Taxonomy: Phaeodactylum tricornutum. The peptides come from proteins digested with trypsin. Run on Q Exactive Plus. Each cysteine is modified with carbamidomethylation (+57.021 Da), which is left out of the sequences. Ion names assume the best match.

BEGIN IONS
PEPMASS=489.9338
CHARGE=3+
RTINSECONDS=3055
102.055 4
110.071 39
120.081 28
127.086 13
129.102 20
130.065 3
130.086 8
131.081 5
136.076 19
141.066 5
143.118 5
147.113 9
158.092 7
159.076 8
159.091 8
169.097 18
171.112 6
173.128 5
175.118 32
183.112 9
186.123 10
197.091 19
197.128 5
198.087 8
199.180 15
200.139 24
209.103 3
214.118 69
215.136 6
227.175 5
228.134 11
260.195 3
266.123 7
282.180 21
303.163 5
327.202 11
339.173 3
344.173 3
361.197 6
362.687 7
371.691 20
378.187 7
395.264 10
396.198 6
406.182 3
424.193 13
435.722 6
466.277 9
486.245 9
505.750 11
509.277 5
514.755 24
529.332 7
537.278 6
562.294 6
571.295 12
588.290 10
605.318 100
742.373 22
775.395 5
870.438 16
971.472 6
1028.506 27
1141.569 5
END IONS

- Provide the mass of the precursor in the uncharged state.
  M = (m/z − 1.00728) × 3 = 1466.780 Da.

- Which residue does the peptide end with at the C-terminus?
  Residue: arginine (R).

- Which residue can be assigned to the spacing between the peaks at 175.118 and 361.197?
  Difference 186.079, in line with tryptophan (W) (residue mass 186.079).

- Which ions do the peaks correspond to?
  y4 605.318, b2 214.118, Imm-H 110.071, y1 175.118, Imm-F 120.081, y9 1028.506, y9++ 514.755, internal-NL-CO 200.139, y5 742.373, y5++ 371.691, b2-NH3 197.091, y7 870.438, internal-LL-CO 199.180, y10++ 571.295, internal-NL 228.134, b3 327.202, y9-H2O++ 505.750, a2 186.123, y4-NH3 588.290, y8++ 486.245, Imm-W 159.091, internal-GT 159.076, y1-NH3 158.092, internal-GAH 266.123, internal-LG 171.112, y2 361.197, y7++ 435.722, y8 971.472, y10-H2O++ 562.294, y4++ 303.163, internal-LL 227.175, internal-LG-CO 143.118, internal-GT-H2O 141.066, internal-GT-CO 131.081, y2-NH3 344.173, internal-AH 209.103

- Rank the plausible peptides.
  1. VNLLGTGAHPFWR: 99%